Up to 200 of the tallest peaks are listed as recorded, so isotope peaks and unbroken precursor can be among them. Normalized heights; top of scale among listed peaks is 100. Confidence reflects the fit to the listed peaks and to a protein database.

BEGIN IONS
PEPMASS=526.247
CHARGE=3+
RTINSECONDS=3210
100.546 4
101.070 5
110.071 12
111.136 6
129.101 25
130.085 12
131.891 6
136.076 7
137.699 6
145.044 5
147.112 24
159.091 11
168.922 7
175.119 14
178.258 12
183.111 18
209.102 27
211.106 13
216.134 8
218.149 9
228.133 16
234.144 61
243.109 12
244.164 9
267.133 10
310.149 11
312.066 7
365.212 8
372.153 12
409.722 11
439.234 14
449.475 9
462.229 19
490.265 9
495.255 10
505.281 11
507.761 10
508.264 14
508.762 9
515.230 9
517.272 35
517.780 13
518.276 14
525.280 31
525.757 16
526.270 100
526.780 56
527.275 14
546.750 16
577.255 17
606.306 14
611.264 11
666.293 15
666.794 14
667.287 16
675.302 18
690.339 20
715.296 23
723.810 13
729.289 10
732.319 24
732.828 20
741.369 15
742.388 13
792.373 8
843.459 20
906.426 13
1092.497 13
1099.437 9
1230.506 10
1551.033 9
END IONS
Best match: LNQEWNADKEDSK
Estimated confidence: high
Competing matches: nothing close
Molecular formula: C66H101N19O26; Explained intensity: 33%; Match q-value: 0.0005; Neutral mass: 1575.719 Da; Stretches of unproven order: A7-D8, K9-D11
Annotated peaks: y1 at 147.11 | y2 at 234.14 | y5 at 606.31 | y7 at 792.37 | y8 at 906.43 | y9 at 1092.50 | y9++ at 546.75 | y10++ at 611.26 | y11++ at 675.30 | y12++ at 732.32 | b2 at 228.13 | y1-H2O at 129.10 | y1-NH3 at 130.09 | y2-H2O at 216.13 | y11-H2O++ at 666.29 | y12-NH3++ at 723.81 | b2-NH3 at 211.11 | int. NQE at 372.15 | imm(Q) at 101.07 | imm(W) at 159.09 | y11-H2O++ M+1 at 666.79 | y12++ M+1 at 732.83

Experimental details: Experimental condition: organism: Saccharomyces cerevisiae. For digestion, trypsin was used. Fragmentation method: HCD.